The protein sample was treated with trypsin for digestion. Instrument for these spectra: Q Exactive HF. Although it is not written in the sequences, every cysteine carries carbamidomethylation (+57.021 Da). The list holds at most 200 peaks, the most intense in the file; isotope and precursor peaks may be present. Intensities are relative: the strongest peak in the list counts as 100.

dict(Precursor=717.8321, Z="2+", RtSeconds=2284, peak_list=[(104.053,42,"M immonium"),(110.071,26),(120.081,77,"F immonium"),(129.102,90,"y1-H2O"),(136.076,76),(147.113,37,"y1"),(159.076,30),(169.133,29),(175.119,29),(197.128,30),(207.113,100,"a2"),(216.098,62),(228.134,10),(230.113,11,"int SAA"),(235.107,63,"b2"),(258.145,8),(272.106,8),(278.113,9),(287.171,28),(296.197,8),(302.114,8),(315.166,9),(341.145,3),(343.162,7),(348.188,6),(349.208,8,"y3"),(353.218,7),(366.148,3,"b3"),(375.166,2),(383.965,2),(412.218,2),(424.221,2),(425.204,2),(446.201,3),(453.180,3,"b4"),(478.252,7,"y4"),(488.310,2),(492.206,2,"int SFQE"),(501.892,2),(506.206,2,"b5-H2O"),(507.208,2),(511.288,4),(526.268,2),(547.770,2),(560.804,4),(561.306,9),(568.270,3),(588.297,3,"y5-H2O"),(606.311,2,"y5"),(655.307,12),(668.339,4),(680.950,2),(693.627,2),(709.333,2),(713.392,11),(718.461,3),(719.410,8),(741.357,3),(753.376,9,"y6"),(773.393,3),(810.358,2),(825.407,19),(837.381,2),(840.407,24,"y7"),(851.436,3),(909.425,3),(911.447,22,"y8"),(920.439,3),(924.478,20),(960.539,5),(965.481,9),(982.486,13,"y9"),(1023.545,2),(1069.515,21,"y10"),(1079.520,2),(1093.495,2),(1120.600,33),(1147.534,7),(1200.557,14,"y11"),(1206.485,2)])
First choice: SFMSAASFQETTK (confidence 0.99)
Modifications: none | Formula: C62H95N15O22S | Monoisotopic mass: 1433.6497 Da | Precursor error: -0.0 ppm | Intensity explained: 48% | Bonds covered: 10 of 12